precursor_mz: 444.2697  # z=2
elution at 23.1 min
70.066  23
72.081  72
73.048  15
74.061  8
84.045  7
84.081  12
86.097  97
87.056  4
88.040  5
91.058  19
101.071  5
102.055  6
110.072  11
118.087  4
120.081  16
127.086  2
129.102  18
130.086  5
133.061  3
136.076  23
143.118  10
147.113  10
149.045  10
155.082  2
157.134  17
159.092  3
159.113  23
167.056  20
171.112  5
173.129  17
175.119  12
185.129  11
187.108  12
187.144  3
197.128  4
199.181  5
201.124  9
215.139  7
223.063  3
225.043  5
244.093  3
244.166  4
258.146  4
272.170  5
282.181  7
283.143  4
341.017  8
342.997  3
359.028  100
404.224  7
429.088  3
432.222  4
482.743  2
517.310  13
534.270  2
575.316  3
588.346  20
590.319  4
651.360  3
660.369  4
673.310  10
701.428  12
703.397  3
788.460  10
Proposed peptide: VSLAIWAK, probability 99%
Calculated mass: 886.5276 Da | Error: -3.1 ppm | Bonds covered: 6 of 7 | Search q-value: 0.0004 | Organism: Homo sapiens | Measured neutral mass: 886.525 Da | Order taken from the database: W6-A7
Peak identities: 86.097 -> Imm-L/I, 72.081 -> Imm-V, 159.113 -> a2, 588.346 -> y5, 129.102 -> y1-H2O, 517.310 -> y4, 84.081 -> Imm-K-NH3, 187.108 -> b2, 701.428 -> y6, 147.113 -> y1, 788.460 -> y7, 201.124 -> y2-NH3, 404.224 -> y3, 282.181 -> b3-H2O, 130.086 -> y1-NH3, 159.092 -> Imm-W

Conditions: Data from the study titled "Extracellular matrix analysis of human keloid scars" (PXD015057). The sample was sourced from Homo sapiens. Conditions of this sample: material: dermis (de-epithelialized skin); extract: 0.5 M sodium chloride (loosely bound ECM fraction). Protease used: trypsin. The data come from Q Exactive.